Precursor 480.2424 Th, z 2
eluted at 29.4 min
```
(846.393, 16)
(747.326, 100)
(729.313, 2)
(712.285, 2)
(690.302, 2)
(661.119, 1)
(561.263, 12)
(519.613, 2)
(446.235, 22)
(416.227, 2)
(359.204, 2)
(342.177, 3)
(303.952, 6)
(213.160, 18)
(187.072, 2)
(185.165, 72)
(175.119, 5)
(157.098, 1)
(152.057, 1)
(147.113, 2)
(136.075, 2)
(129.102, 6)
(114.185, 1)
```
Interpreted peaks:
- y7, 747.326
- a2, 185.165
- y4, 446.235
- b2, 213.160
- y8, 846.393
- y5, 561.263
- int(VG-CO), 129.102
- y1, 175.119
- y3-NH3, 342.177
- y7-H2O, 729.313
- y6, 690.302
- y3, 359.204
- int(GE), 187.072
- int(VG), 157.098
Leading candidate: IVGEDSPSR
Confidence in the match: near certain, 99%
Next best: -
Modifications: none
Chemical formula: C39H66N12O16
Calculated monoisotopic mass: 958.4720 Da
Error: -1.8 ppm
Backbone bonds with an ion: 7 of 8
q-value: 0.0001

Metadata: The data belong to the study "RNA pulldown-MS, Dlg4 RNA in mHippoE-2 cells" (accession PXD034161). The sample analysed here came from Mus musculus. Experimental condition: strain: mHippoE-2; material: hippocampal cell line lysate; extract: RNA pulldown, streptavidin-agarose, biotin elution. Proteolytic enzyme: trypsin. Spectra from Q Exactive HF.